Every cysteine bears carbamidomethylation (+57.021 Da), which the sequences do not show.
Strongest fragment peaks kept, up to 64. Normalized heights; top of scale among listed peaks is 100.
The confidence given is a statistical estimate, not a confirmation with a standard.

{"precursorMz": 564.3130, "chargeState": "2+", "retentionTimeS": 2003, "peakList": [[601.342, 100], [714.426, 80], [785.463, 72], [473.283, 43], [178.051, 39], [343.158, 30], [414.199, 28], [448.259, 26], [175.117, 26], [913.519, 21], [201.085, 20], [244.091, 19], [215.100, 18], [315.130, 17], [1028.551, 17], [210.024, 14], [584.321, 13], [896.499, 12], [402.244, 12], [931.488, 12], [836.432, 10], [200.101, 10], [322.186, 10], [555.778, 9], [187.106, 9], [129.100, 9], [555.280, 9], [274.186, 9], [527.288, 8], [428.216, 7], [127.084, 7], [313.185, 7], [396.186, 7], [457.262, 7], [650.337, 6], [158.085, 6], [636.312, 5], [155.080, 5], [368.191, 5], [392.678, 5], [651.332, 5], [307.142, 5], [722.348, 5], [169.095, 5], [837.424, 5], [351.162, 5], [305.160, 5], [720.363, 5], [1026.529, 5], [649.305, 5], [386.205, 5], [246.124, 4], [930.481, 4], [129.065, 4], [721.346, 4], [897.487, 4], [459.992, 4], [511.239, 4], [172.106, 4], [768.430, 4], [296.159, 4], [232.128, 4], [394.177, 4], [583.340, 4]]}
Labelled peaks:
172.11,internal QA-CO
175.12,y1+
187.11,a2+
200.10,internal QA
215.10,b2+
244.09,internal DQ
274.19,y2+
313.19,internal QAI
315.13,internal DQA
343.16,b3+
386.21,a4+
396.19,b4-H2O+
402.24,y3+
414.20,b4+
428.22,internal DQAI
457.26,y8++
473.28,y4+
527.29,b5+
584.32,y5-NH3+
601.34,y5+
714.43,y6+
768.43,y7-NH3+
785.46,y7+
836.43,b8-H2O+
837.42,b8-NH3+
896.50,y8-NH3+
913.52,y8+
1028.55,y9+
Putative IDs:
1. VDQAIQAQVR [confident]
Modifications: none; Theoretical neutral mass: 1126.6095 Da; Mass error: +1.8 ppm; Protein: Syntenin-2 (SDCBP2, Q9H190); Precursor neutral mass: 1126.611 Da

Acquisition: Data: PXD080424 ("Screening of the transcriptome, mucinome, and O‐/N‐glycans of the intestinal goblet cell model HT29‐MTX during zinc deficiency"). Sample origin: Homo sapiens. Proteins were digested with trypsin. These are HCD spectra acquired on Orbitrap Eclipse.